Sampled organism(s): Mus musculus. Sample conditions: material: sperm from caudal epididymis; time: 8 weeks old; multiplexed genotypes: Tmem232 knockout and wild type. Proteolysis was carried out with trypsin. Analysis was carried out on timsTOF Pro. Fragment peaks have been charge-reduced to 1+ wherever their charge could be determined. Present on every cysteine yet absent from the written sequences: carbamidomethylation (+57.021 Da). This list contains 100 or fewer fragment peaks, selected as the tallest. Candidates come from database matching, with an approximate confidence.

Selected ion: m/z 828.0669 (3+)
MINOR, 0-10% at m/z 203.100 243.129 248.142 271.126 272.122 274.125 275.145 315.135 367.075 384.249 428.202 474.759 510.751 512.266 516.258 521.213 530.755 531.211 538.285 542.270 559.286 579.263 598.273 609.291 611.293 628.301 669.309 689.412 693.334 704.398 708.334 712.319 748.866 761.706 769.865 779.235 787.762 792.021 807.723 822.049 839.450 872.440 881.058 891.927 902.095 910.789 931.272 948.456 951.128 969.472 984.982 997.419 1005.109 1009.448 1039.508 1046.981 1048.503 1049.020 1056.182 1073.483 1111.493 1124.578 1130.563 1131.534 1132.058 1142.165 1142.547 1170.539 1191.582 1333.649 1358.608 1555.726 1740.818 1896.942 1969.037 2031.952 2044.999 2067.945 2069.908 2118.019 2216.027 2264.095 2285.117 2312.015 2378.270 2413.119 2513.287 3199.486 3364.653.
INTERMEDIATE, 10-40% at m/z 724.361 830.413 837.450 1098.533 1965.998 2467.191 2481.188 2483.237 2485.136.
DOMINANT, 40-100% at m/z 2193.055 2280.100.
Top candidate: TTSPEALETHGSFTWLGQTQYK (0.90)
PTMs: none
Formula: C111H164N28O37
Monoisotopic mass: 2481.1812 Da
Error: -0.9 ppm
Bonds covered: 10 of 21
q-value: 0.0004
Residues the ladder does not order: E5-A6, E8-F13, G17-T19, Q20-K22
Interpreted peaks:
y19	2193.06
y20	2280.10
y6	724.36
y7	837.45
y18 2+	1048.50
b16-H2O	1740.82
b3-H2O	272.12
y16 2+	948.46
y15 2+	891.93
y9	1124.58
y20-H2O 2+	1131.53
y18-H2O 2+	1039.51
y8 2+	512.27
b19	2045.00
y20-NH3 2+	1132.06
precursor-H2O 3+	822.05
b13	1358.61
b2	203.10